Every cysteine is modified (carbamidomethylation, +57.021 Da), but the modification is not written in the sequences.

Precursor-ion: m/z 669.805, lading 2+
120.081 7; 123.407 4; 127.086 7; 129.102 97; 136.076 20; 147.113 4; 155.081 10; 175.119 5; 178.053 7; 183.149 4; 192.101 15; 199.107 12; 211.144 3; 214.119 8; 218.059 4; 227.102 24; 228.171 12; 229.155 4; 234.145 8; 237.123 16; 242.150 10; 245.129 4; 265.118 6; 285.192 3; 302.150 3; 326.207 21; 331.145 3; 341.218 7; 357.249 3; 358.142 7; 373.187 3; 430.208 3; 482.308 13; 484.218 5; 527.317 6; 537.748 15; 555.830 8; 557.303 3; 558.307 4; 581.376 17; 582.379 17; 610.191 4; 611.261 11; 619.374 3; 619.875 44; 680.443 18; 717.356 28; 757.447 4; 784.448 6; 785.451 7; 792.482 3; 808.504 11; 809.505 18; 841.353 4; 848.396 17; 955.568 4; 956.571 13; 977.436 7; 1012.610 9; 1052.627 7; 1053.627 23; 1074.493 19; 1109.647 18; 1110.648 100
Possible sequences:
  YTPEMPAWESK | 99%
Mods: none; Formula: C61H87N13O19S; Bonds covered: 6 of 10; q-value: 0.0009; Precursor neutral mass: 1337.595 Da
Fragment annotation: 147.113 is y1 +K, 234.145 is y2 +S, 717.356 is y6, 848.396 is y7 +M, 977.436 is y8 +E, 1074.493 is y9 +P, 537.748 is y9^2, 265.118 is b2 +YT, 129.102 is y1-H2O, 237.123 is a2, 136.076 is Imm-Y

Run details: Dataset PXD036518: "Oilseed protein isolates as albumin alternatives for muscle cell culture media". Sample details: organism: Brassica napus; material: rapeseed protein isolate; extract: alkaline extraction, acid precipitation, soluble at pH 7.2, ultrafiltration 3 kDa. The digesting enzyme was trypsin. MS2 spectra: HCD, acquired on Orbitrap Exploris 480.